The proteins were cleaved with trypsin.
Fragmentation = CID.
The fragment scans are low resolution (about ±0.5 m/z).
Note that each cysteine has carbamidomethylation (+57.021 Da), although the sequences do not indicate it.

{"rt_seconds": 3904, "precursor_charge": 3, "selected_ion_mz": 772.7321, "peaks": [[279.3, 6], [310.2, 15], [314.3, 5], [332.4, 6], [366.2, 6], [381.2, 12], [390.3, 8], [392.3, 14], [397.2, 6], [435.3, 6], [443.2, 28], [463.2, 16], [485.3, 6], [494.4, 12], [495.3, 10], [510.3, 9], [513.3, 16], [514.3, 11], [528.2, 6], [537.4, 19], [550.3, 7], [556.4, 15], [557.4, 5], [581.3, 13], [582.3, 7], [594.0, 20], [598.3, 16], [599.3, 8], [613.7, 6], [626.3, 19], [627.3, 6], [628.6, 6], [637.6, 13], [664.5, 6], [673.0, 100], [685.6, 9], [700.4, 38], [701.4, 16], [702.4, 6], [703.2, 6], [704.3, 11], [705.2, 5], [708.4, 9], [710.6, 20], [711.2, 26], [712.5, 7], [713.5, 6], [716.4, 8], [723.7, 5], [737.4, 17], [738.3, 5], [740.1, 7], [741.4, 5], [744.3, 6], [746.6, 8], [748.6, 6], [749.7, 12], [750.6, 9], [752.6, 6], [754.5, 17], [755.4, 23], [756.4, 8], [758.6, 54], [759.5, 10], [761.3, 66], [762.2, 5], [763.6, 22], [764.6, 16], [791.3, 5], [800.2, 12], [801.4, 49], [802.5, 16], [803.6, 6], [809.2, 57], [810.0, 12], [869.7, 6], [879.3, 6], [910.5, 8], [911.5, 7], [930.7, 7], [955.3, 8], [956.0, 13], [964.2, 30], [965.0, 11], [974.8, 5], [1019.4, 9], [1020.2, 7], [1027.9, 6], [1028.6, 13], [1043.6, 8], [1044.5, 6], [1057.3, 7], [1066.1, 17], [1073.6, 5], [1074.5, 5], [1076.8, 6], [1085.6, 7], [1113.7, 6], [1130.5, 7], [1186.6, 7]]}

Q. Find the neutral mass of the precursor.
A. The value is 2315.174 Da, the product of (m/z − 1.00728) and 3.

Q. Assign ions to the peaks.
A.
| m/z | ion |
|---|---|
| 381.2 | b_4-17 |
| 390.3 | y_3 |
| 537.4 | b_10^2 |
| 594.0 | b_11^2 |
| 637.6 | b_12^2 |
| 700.4 | y_6 |
| 701.4 | y_6 iso1 |
| 704.3 | y_12^2 |
| 758.6 | b_14^2 |
| 801.4 | y_7 |
| 802.5 | y_7 iso1 |
| 809.2 | b_15^2 |
| 910.5 | b_9 |
| 964.2 | b_18^2 |
| 1043.6 | y_9 |
| 1044.5 | y_9 iso1 |
| 1073.6 | b_10 |
| 1085.6 | b_20^2 |
| 1130.5 | y_10 |
| 1186.6 | b_11 |

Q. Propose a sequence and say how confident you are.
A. {"AAVRPGQMVYISNQTPNVQDK": "high, 99%"}

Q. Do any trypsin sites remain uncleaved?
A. Count: 0.

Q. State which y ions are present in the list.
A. y3, y6, y7, y9, y10 and y12.

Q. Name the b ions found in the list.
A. b9, b10, b11, b12, b14, b15, b18 and b20.